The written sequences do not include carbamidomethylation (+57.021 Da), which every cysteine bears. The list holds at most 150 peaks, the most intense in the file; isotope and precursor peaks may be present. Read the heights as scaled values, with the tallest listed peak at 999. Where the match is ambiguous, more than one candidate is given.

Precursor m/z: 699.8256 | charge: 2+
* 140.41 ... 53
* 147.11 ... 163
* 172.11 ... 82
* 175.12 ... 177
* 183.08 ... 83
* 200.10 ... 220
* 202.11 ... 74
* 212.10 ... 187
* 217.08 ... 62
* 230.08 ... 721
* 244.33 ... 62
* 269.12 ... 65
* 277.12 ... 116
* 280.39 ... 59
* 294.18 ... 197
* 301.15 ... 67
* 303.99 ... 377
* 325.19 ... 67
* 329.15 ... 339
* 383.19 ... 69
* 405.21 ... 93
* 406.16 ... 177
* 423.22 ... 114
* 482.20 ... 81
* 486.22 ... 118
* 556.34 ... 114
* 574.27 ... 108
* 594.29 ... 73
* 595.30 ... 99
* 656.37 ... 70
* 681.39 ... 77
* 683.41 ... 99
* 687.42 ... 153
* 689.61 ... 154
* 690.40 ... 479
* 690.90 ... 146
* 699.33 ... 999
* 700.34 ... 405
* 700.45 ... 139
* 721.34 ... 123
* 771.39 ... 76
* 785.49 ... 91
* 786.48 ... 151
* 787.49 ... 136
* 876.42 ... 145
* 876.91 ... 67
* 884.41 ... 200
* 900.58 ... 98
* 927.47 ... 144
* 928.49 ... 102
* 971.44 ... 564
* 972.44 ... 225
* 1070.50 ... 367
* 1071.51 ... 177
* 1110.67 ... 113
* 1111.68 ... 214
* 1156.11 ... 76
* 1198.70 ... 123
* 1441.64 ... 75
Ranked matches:
1. DNVVSYFHFDR, probability 99%
Mass error: +0.2 ppm
Protein match: Cytosolic sulfotransferase 1 (sult1st1, Q6PH37)
Organism: Danio rerio
Neutral mass: 1397.637 Da
Order taken from the database: D1-N2, H8-D10
Peak annotations: 175.12 = y1, 230.08 = b2, 301.15 = a3, 329.15 = b3, 486.22 = y7++, 574.27 = y4, 721.34 = y5, 884.41 = y6, 971.44 = y7, 972.44 = y7 M+1, 1070.50 = y8, 1071.51 = y8 M+1

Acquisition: Source species: Danio rerio. The proteins were cleaved with trypsin. Mass spectrometer: Q Exactive HF. Fragmentation method: HCD.